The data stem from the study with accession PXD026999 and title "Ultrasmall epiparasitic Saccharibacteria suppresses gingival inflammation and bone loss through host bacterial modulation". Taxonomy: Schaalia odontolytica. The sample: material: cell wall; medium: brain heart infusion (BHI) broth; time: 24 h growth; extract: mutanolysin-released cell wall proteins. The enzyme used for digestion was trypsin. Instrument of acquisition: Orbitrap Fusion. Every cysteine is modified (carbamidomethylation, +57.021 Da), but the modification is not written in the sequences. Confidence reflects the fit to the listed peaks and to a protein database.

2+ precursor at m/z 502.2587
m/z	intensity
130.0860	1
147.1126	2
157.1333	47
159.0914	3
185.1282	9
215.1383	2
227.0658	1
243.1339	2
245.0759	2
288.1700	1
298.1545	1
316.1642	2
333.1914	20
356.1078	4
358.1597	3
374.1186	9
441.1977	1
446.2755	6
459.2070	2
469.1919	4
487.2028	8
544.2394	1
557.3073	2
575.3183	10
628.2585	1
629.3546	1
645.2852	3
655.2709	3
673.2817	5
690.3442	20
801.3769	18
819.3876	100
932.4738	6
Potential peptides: {"AIEDELWK": 0.99}
Chemical formula: C46H70N10O15 | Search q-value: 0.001 | Precursor neutral mass: 1002.503 Da
Marked peaks:
| m/z | ion |
|---|---|
| 130.0860 | y1-17 |
| 147.1126 | y1 |
| 157.1333 | a2 |
| 159.0914 | immonium W |
| 185.1282 | b2 |
| 215.1383 | int. IE-28 |
| 227.0658 | int. ED-18 |
| 243.1339 | int. IE |
| 245.0759 | int. ED |
| 316.1642 | y2-17 |
| 333.1914 | y2 |
| 356.1078 | int. EDE-18 |
| 358.1597 | int. IED |
| 374.1186 | int. EDE |
| 446.2755 | y3 |
| 487.2028 | int. IEDE |
| 544.2394 | int. DELW |
| 557.3073 | y4-18 |
| 575.3183 | y4 |
| 690.3442 | y5 |
| 801.3769 | y6-18 |
| 819.3876 | y6 |
| 932.4738 | y7 |